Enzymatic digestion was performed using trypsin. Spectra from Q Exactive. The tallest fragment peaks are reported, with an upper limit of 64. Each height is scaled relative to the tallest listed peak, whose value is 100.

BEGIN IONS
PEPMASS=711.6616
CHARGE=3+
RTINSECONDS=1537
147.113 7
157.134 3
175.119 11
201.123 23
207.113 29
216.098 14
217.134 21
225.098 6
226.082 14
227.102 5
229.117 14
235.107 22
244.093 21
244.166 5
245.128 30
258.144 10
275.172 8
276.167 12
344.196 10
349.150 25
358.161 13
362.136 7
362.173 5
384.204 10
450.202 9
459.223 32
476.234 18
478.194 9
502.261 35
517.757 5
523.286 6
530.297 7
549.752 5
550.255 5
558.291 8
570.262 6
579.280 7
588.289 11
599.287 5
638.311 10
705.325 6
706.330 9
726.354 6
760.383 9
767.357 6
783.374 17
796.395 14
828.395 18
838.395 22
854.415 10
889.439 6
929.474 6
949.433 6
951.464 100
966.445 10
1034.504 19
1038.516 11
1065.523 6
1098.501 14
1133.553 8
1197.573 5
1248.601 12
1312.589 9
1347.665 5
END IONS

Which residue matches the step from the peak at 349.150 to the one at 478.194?
Delta = 129.044; match: glutamate (E) (residue mass 129.043).

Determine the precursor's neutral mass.
Applying (m/z − 1.00728) × 3 yields 2131.963 Da.

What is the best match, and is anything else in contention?
YANEPFVDVM(ox)PAGSHPETR
P(correct): 99%
Also possible: none close

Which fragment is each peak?
y_1 175.119
a_2 207.113
internal-AGS 216.098
internal-PF-CO 217.134
internal-SH 225.098
internal-NE-H2O 226.082
internal-EP 227.102
b_2 235.107
internal-NE 244.093
internal-PF 245.128
y_2 276.167
internal-PFV 344.196
b_3 349.150
internal-DVM(ox) 362.136
internal-FVD 362.173
internal-PFVD 459.223
y_9(2+) 476.234
b_4 478.194
y_4 502.261
y_10-CH4SO(2+) 517.757
y_10(2+) 549.752
y_10(2+) isotope 550.255
internal-PFVDV 558.291
y_11(2+) 599.287
internal-PFVDVM(ox) 705.325
y_13(2+) 706.330
y_6 726.354
y_7 783.374
y_15-CH4SO(2+) 796.395
y_15(2+) 828.395
y_8 854.415
y_9 951.464
y_10-CH4SO 1034.504
y_10 1098.501
y_11 1197.573
y_12-CH4SO 1248.601
y_12 1312.589
y_13-CH4SO 1347.665

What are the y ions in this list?
y1, y2, y4, y6, y7, y8, y9, y10, y11, y12, y13 and y15.

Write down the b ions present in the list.
b2, b3 and b4.

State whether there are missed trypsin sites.
None were missed.